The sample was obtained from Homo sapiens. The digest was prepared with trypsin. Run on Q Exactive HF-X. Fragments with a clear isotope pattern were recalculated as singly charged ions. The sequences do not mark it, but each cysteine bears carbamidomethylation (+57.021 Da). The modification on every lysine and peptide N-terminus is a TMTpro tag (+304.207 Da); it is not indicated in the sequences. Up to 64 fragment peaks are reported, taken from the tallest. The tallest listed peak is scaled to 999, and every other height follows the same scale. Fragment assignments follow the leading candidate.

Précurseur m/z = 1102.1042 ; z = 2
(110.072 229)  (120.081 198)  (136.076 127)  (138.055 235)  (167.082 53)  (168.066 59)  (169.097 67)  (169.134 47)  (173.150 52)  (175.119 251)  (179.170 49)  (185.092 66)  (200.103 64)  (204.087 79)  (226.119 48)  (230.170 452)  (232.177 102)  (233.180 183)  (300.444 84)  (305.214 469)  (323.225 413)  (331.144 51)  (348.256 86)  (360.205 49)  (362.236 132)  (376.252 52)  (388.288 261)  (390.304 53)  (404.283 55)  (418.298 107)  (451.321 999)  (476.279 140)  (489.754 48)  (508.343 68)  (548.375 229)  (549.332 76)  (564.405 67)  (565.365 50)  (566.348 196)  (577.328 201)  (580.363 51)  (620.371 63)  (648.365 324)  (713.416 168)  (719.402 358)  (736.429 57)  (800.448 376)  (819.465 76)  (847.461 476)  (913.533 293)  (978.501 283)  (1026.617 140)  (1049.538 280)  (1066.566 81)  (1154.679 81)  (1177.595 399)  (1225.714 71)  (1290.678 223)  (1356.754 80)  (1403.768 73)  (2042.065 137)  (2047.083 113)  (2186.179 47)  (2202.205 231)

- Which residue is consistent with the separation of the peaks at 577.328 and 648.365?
  Difference 71.037, in line with alanine (A) (residue mass 71.037).

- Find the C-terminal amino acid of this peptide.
  K, that is, lysine.

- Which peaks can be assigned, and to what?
  451.321: y1 +K, 566.348: y2 +N(deam), 713.416: y3 +F, 800.448: y4 +S, 913.533: y5 +L, 1026.617: y6 +I, 1154.679: y7 +Q, 1225.714: y8 +A, 1356.754: y9 +M, 362.236: b1 +G, 476.279: b2 +N, 577.328: b3 +T, 648.365: b4 +A, 719.402: b5 +A, 847.461: b6 +Q, 978.501: b7 +M, 1049.538: b8 +A, 1177.595: b9 +Q, 1290.678: b10 +I, 1403.768: b11 +L, 549.332: a3, 620.371: a4, 819.465: a6, 200.103: int(AQ), 331.144: int(AQM), 120.081: immonium F, 305.214: cleaved tag

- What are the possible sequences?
  GNTAAQMAQILSFN(deam)K
Confidence: 99%
Alternative assignments: none found

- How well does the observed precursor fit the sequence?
  We calculate m/z 1102.1055, so the error is -1.2 ppm.

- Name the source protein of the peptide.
  Serpin B6 (SERPINB6, P35237), residues 47 to 61.

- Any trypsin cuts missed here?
  No missed cleavages.

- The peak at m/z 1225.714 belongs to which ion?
  Peak at m/z 1225.714, assigned y8: the last 8 residues (AQILSFNK), charge 1+.